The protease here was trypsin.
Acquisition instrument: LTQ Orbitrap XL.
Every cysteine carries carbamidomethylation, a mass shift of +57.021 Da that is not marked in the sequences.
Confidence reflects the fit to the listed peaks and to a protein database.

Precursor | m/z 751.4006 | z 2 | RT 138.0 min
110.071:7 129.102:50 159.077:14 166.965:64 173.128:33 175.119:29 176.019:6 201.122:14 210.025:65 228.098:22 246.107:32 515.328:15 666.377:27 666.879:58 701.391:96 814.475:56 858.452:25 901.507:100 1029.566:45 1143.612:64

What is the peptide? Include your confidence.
{"SASLNQSLGELQVR": "99%"}

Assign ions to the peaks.
mz,ion
901.507,y8+
701.391,y6+
1143.612,y10+
814.475,y7+
1029.566,y9+
173.128,internal SL-CO
246.107,b3+
175.119,y1+
228.098,b3-H2O+
515.328,y4+
201.122,internal SL
159.077,b2+